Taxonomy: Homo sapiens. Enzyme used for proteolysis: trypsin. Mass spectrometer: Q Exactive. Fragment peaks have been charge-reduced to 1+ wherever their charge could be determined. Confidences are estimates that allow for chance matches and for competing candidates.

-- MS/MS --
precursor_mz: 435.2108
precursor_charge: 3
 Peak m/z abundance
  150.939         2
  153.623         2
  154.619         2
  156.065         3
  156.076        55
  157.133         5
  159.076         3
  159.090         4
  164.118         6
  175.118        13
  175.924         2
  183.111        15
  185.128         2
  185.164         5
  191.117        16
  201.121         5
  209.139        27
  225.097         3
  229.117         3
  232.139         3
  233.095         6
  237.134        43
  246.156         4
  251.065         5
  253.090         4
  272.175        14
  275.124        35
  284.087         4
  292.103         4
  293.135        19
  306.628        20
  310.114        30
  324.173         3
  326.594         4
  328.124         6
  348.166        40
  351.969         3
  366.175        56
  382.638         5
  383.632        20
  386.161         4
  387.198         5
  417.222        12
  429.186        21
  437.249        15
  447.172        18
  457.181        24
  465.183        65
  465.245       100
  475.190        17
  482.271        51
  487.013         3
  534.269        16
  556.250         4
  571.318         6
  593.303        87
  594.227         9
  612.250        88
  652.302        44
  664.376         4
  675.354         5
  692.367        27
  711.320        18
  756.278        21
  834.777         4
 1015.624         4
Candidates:
1. HVEVQVFGDHH | confident
Mass error: +0.0 ppm; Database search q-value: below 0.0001; From protein: Methylcrotonoyl-CoA carboxylase subunit alpha, mitochondrial (MCCC1, Q96RQ3); Organism: Homo sapiens; Cleavage: one end was not made by the enzyme; Residues whose order the peaks leave open: H1-V2, G8-D9
Peaks accounted for:
y1 156.076
int. VE-CO 201.121
a2 209.139
int. DH-CO 225.097
int. VE 229.117
y4^2 233.095
b2 237.134
int. DH 253.090
y2-H2O 275.124
y2 293.135
y5^2 306.628
int. GDH 310.114
b3-H2O 348.166
b3 366.175
a4 437.249
y4-H2O 447.172
int. FGDH 457.181
y4 465.183
b4 465.245
b5 593.303
y5 612.250
a6 664.376
b6 692.367
y6 711.320